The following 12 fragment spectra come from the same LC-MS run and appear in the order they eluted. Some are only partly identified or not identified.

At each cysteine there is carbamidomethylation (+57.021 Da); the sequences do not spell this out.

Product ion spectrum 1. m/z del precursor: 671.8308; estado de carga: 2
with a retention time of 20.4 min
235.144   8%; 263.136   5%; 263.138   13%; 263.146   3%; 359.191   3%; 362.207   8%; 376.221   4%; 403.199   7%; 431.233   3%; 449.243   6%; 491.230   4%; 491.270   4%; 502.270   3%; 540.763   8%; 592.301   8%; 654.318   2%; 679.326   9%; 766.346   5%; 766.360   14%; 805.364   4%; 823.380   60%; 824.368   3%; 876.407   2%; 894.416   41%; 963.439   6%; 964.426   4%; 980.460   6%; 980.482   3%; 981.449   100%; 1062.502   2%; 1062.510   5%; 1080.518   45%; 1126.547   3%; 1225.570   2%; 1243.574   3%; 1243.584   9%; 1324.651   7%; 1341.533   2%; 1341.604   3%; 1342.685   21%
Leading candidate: VYVSAGSSTN(deam)QTK
Confidence: 90%
Close rivals: VYVSAGSSTNQ(deam)TK (5%)
Formula: C56H91N15O23 | Mass error: +4.3 ppm | Explained intensity: 82%
Fragment matches under the best match: y10 = 981.449, y8 = 823.380, y11 = 1080.518, y9 = 894.416, y7 = 766.360, b2 = 263.138, y12 = 1243.584, y6 = 679.326, b3 = 362.207, a2 = 235.144, y5 = 592.301, y11^2+ = 540.763, y10-18 = 963.439, b4 = 449.243, y11-18 = 1062.510, y8-18 = 805.364, y10^2+ = 491.230, y3 = 376.221, y10-17 = 964.426, b5-18 = 502.270, y3-17 = 359.191, b4-18 = 431.233, y9-18 = 876.407, y12-18 = 1225.570

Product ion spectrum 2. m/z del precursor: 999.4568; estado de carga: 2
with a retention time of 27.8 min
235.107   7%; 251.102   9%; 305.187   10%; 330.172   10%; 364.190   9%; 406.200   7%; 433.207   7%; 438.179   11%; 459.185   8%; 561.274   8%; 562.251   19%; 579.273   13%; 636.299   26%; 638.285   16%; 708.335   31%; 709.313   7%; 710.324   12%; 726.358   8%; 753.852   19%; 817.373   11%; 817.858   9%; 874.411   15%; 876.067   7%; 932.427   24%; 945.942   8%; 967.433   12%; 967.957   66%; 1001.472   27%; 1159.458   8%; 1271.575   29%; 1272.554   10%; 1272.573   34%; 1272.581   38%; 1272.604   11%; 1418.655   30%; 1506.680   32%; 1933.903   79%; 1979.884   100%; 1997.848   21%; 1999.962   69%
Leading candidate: SYIQSFPNQ(deam)GHTM(ox)NASAK
Confidence: 40%
Close rivals: SYIQSFPN(deam)QGHTM(ox)NASAK (25%); SYIQSFPNQGHTM(ox)N(deam)ASAK (15%)
Fragment matches under the best match: y12 = 1272.573, y14 = 1506.680, b6-18 = 708.335, y9 = 932.427, y14^2+ = 753.852, b5-17 = 562.251, y16^2+ = 874.411, b5 = 579.273, y13^2+ = 710.324, internal NQ(deam)GH = 438.179, y3 = 305.187, b2 = 251.102, b3 = 364.190, y15^2+ = 817.858, b5-18 = 561.274, b6 = 726.358, b6-17 = 709.313

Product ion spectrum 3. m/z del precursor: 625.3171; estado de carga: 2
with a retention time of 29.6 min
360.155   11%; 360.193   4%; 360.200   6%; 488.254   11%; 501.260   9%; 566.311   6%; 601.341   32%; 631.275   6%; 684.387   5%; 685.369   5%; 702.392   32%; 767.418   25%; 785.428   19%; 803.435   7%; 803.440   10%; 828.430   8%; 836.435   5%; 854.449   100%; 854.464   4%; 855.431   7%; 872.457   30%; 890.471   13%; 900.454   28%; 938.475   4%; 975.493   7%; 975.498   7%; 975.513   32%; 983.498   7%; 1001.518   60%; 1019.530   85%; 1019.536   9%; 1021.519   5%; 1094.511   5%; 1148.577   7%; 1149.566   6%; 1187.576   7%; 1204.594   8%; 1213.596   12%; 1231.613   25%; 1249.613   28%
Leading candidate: TEFST(-h2o)TLQNAR
Confidence: 70%
Close rivals: TEFS(-h2o)TTLQNAR (10%); TEFSTT(-h2o)LQNAR (5%)
Fragment matches under the best match: y8-18 = 854.449, y9 = 1019.530, y9-18 = 1001.518, y5 = 601.341, y6 = 702.392, y8 = 872.457, precursor = 1249.613, y7-18 = 767.418, y7 = 785.428, y4 = 488.254, b3-18 = 360.155, y9-18^2+ = 501.260, y8-17 = 855.431, y10 = 1148.577, y3 = 360.200, b6-18 = 631.275, y6-18 = 684.387, y6-17 = 685.369

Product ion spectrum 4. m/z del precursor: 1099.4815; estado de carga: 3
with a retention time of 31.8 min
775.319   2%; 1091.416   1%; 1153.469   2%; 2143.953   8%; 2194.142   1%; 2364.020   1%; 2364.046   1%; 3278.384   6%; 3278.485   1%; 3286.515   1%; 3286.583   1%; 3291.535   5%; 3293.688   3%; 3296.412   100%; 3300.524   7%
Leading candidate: VTDASQNTDGYPGGGNVIGYDNNGNMTSHPDK selected as M+1
Confidence: 30%
Close rivals: VTDASQ(deam)NTDGYPGGGNVIGYDNNGNMTSHPDK (15%); VTDASQN(deam)TDGYPGGGNVIGYDNNGNMTSHPDK (10%)
Fragment matches under the best match: y21 = 2143.953, y14^2+ = 775.319, y23 = 2364.020

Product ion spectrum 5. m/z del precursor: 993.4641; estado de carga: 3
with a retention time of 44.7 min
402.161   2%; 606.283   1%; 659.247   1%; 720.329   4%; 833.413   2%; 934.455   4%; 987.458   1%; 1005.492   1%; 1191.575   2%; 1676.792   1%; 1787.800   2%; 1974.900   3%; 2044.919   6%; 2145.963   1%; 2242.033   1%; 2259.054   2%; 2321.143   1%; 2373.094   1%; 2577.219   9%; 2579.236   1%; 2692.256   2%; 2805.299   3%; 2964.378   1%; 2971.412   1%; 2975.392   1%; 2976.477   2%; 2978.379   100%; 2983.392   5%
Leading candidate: TANDPCPSGFRVPTSAEWATLNTNN(deam)TR
Confidence: 45%
Close rivals: TANDPCPSGFRVPTSAEWATLNTN(deam)NTR (40%)
Fragment matches under the best match: precursor = 2978.379, y23 = 2577.219, b19 = 2044.919, y6 = 720.329, y8 = 934.455, b21 = 2259.054, b17 = 1787.800, y10 = 1191.575, b4 = 402.161, y24 = 2692.256, y7 = 833.413, b20 = 2145.963, y15 = 1676.792, b21-17 = 2242.033, y9 = 1005.492, b22 = 2373.094, y5 = 606.283, b6 = 659.247

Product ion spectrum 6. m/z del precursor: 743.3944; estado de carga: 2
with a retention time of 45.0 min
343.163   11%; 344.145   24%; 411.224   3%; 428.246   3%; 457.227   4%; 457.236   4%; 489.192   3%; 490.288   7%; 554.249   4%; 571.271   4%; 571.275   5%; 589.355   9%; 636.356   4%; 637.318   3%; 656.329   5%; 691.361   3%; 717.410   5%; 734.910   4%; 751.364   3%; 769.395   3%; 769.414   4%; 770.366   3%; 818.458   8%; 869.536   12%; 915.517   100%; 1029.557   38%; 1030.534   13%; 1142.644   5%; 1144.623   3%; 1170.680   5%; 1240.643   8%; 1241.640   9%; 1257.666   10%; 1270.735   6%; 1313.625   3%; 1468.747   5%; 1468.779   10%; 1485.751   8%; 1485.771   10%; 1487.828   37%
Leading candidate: DLN(deam)LNPTQVTQ(deam)IK
Confidence: 99%
Formula: C64H108N16O24 | Mass error: +1.4 ppm | Explained intensity: 65%
Fragment matches: y8 = 915.517, y9 = 1029.557, b3 = 344.145, internal N(deam)LN = 343.163, y11 = 1257.666, precursor = 1485.771, y11-17 isotope = 1241.640, y5 = 589.355, y7 = 818.458, y11-17 = 1240.643, y4 = 490.288, y6 = 717.410, internal PTQVTQ(deam) = 656.329, y10 = 1142.644, b5-17 = 554.249, b4 = 457.227, b5 = 571.271, b7-18 = 751.364

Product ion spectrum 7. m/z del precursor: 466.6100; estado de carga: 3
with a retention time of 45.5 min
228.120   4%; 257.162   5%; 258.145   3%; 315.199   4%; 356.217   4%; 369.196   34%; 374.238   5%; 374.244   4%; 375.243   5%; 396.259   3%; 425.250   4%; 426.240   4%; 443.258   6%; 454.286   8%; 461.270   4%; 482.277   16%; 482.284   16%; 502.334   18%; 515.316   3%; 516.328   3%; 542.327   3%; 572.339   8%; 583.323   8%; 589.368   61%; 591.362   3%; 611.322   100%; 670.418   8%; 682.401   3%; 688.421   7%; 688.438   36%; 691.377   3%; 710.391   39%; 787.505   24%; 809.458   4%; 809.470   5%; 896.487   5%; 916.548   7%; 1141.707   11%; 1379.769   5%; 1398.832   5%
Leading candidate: not identified

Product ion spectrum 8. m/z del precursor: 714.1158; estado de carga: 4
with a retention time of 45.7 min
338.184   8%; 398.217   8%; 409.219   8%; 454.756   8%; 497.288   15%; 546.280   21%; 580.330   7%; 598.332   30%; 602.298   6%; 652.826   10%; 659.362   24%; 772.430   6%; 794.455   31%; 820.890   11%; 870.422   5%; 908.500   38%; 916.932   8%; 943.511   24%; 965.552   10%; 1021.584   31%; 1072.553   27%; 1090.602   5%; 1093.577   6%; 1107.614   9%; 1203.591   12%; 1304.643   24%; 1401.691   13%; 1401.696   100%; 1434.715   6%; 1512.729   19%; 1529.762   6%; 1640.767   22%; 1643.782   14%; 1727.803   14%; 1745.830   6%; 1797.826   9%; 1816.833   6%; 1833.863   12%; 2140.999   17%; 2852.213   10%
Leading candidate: FIHVTPVNLSTN(deam)QPTMQ(deam)GNIIHAYR
Confidence: 70%
Close rivals: FIHVTPVNLSTNQ(deam)PTMQ(deam)GNIIHAYR (25%)
Fragment matches under the best match: y12 = 1401.696, b8 = 908.500, b7 = 794.455, b9 = 1021.584, b5 = 598.332, y9 = 1072.553, y11 = 1304.643, y8 = 943.511, y5 = 659.362, y4 = 546.280, y13-17 = 1512.729, b4 = 497.288, y15-18 = 1727.803, y10 = 1203.591, y11^2+ = 652.826, b8^2+ = 454.756, y3 = 409.219, b3 = 398.217, y16^2+ = 916.932, y2 = 338.184, b5-18 = 580.330, y15 = 1745.830, y10^2+ = 602.298, y13 = 1529.762, b10-18 = 1090.602

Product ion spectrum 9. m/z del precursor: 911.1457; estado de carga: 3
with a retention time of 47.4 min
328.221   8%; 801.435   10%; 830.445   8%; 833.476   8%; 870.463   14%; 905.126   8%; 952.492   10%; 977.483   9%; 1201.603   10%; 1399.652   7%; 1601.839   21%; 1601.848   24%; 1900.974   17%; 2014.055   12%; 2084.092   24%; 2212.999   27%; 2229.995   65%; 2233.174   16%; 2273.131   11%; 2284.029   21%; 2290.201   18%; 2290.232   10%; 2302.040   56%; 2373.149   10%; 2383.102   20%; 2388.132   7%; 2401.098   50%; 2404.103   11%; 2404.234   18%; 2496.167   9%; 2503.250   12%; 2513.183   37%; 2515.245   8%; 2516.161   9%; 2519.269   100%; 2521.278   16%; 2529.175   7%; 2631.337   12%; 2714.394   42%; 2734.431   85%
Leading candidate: VIDNGFAIYHGPINQ(deam)NLKFEN(deam)VVK
Confidence: 15%
Close rivals: VIDNGFAIYHGPIN(deam)Q(deam)NLKFENVVK (10%); VIDNGFAIYHGPINQ(deam)N(deam)LKFENVVK (10%); VIDNGFAIYHGPIN(deam)QNLKFEN(deam)VVK (10%)
Fragment matches under the best match: y22 = 2519.269, y14 = 1601.848, y20 = 2290.201, y21 = 2404.234, y19 = 2233.174, y14^2+ = 801.435, b8 = 830.445, y3-17 = 328.221

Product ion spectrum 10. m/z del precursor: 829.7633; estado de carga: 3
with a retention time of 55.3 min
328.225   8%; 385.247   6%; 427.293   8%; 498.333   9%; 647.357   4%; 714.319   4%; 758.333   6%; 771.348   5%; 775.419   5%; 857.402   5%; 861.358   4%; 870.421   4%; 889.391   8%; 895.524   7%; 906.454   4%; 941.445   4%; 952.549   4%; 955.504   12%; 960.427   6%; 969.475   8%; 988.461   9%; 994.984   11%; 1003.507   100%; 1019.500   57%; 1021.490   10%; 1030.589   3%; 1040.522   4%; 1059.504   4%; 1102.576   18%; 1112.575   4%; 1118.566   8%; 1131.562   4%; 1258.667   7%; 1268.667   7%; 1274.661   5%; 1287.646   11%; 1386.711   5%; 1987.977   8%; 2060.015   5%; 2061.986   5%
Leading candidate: TLIVAPQTAGCVGVVPM(ox)Q(deam)CLQVK selected as M+1
Confidence: 80%
Fragment matches: y18^2+ = 994.984, y19-18^2+ = 1021.490, b5 = 498.333, b4 = 427.293, b3 = 328.225, b13 = 1268.667, b9 = 895.524, y19 = 2060.015, y5 = 647.357, b10 = 952.549, b11 = 1112.575

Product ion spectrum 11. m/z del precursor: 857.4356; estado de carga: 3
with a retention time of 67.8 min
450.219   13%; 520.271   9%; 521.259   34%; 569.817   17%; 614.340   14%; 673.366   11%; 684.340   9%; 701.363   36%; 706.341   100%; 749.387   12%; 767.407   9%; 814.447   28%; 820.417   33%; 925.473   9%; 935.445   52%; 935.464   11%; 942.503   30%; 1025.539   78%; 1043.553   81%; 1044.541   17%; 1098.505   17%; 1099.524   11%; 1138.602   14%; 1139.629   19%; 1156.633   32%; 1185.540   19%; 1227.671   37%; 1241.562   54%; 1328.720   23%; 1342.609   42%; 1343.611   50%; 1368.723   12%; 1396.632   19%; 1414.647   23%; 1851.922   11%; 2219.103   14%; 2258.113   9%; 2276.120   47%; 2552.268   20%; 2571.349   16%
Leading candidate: YLGPNGVLQTLATGSYDIWAN(deam)TSK
Confidence: 90%
Formula: C116H176N28O38 | Mass error: +5.8 ppm | Explained intensity: 65%
Fragment matches: b10 = 1043.553, b10-18 = 1025.539, y8 = 935.445, y12 = 1343.611, y22-18 = 2276.120, b12 = 1227.671, b7 = 701.363, y5 = 521.259, y7 = 820.417, b11 = 1156.633, b9 = 942.503, b8 = 814.447, y13 = 1414.647, b13 = 1328.720, y13-18 = 1396.632, y10 = 1185.540, y9 = 1098.505, y4 = 450.219, b14-17 = 1368.723, a7 = 673.366, y17-18 = 1851.922, y17^2+ = 935.464, b7-17 = 684.340, b9-17 = 925.473

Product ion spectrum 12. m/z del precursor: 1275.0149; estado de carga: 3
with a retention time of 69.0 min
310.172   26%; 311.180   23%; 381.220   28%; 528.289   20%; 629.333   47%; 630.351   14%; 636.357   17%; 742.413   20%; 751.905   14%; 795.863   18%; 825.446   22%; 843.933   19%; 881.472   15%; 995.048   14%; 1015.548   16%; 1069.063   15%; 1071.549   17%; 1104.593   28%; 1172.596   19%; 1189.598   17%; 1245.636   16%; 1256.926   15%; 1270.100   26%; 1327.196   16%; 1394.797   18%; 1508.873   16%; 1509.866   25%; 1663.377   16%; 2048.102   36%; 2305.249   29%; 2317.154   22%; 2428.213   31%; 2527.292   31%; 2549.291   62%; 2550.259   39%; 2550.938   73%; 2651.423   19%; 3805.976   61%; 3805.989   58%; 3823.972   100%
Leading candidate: TIGNITLQQNVIVLNDQSIASVSQITNQSLTFAYK selected as M+1
Confidence: 30%
Close rivals: TIGNITLQQNVIVLNDQ(deam)SIASVSQITNQSLTFAYK (15%); TIGNITLQQNVIVLN(deam)DQSIASVSQITNQSLTFAYK (10%); TIGNITLQ(deam)QNVIVLNDQSIASVSQITNQSLTFAYK (10%)
Fragment matches under the best match: y5 = 629.333, b19-17 = 2048.102, y22 = 2428.213, y23 = 2527.292, b22-17 = 2305.249, y3 = 381.220, y2 = 310.172, y4 = 528.289, y6 = 742.413, y10 = 1172.596, y15^2+ = 843.933, b13 = 1394.797, y9 = 1071.549

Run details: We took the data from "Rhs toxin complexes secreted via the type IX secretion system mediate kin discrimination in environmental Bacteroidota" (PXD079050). Organism of origin: Chryseobacterium nematophagum. The sample: material: culture supernatant (secreted proteins); genotype: wild type; time: overnight culture; extract: TCA precipitation. The digestion used trypsin. Spectra were acquired on timsTOF HT.